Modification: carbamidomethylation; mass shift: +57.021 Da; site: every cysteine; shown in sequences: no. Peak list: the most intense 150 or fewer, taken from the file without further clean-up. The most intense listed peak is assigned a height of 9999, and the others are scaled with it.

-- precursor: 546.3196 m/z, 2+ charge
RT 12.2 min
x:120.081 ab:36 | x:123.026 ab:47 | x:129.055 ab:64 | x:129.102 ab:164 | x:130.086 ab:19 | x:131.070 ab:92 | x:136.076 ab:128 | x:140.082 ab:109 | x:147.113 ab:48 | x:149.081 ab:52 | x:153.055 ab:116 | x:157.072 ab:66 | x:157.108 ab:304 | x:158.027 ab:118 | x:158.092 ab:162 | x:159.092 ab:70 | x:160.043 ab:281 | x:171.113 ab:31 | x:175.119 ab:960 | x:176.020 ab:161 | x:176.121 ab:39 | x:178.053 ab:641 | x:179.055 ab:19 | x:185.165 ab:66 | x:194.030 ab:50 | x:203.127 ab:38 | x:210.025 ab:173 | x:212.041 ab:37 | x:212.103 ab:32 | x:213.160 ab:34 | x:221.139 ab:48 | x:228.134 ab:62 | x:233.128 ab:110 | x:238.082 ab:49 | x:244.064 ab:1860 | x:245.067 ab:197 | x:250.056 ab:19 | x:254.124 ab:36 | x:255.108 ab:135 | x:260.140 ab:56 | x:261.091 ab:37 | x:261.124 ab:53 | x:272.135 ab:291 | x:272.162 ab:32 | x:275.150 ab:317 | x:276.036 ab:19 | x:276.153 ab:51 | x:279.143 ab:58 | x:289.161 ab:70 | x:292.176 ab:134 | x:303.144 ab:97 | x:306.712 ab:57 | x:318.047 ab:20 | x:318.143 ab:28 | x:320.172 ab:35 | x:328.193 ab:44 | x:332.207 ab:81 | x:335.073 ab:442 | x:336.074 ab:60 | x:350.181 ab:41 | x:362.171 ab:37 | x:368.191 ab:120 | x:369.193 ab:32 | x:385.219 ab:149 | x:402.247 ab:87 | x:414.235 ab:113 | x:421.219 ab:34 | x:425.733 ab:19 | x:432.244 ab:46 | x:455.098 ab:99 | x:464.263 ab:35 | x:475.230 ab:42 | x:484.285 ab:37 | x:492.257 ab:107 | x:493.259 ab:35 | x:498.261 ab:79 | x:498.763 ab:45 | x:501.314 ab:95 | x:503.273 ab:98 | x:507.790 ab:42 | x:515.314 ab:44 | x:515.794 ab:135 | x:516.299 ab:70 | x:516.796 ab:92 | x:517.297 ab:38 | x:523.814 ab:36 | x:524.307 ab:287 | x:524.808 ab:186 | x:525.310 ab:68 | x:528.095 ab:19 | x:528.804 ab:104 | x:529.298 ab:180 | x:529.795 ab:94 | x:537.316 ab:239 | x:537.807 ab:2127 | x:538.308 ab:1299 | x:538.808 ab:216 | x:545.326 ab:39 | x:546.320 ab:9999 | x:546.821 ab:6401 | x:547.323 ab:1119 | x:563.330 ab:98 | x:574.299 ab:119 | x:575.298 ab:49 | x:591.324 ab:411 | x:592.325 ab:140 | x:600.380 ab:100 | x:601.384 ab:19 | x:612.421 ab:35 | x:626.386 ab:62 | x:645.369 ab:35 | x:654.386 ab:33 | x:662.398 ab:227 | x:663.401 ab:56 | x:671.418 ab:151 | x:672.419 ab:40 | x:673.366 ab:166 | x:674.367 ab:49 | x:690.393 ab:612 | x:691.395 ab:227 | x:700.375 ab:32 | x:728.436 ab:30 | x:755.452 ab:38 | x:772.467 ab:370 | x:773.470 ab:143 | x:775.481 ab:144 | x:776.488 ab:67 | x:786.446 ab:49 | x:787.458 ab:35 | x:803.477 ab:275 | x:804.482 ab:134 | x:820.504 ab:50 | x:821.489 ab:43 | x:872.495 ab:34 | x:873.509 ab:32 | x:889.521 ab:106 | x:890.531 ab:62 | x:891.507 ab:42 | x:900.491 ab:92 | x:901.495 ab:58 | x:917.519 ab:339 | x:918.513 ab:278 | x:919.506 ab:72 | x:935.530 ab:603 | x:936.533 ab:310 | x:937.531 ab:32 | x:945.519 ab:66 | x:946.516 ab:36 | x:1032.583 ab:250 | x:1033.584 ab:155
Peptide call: RYTAVVLNR
Match probability: 99%
Not ruled out: none found
Theoretical neutral mass: 1090.6247 Da | Explained intensity: 75% | Cleavages seen: 8 of 8 | Neutral mass: 1090.625 Da | Residues the ladder does not order: none
Identified fragments: 546.320 p^2, 546.821 p^2 iso1, 537.807 p-NH3^2, 538.308 p-NH3^2 iso1, 547.323 p^2 iso2, 175.119 y1, 690.393 b6, 935.530 y8, 591.324 b5, 772.467 y7, 917.519 b8, 936.533 y8 iso1, 157.108 y1-H2O, 272.135 y2-NH3, 803.477 b7, 537.316 p-H2O^2, 662.398 a6, 691.395 b6 iso1, 538.808 p-NH3^2 iso2, 673.366 b6-NH3, 158.092 y1-NH3, 671.418 y6, 385.219 y3-NH3, 775.481 a7, 773.470 y7 iso1, 592.325 b5 iso1, 292.176 a2, 804.482 b7 iso1, 136.076 immonium Y, 574.299 b5-NH3, 492.257 b4, 889.521 a8, 600.380 y5, 563.330 a5, 303.144 b2-NH3, 501.314 y4, 900.491 b8-NH3, 402.247 y3, 289.161 y2, 776.488 a7 iso1, 185.165 int. VL-CO, 890.531 a8 iso1, 228.134 int. LN, 901.495 b8-NH3 iso1, 663.401 a6 iso1, 575.298 b5-NH3 iso1, 674.367 b6-NH3 iso1, 786.446 b7-NH3, 475.230 b4-NH3, 672.419 y6 iso1, 176.121 y1 iso1, 484.285 y4-NH3, 320.172 b2, 464.263 a4, 493.259 b4 iso1, 213.160 int. VL, 421.219 b3, 272.162 int. TAV, 937.531 y8 iso2, 171.113 int. AV, 601.384 y5 iso1

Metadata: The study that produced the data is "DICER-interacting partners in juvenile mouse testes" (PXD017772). This sample is of Mus musculus origin. Experimental condition: material: testis lysate; time: 17-18 days postpartum; treatment: anti-DICER immunoprecipitation; extract: immunoprecipitate, on-bead trypsin digest. Enzymatic digestion was performed using trypsin. Tandem mass spectra were obtained on Q Exactive HF-X by means of HCD fragmentation.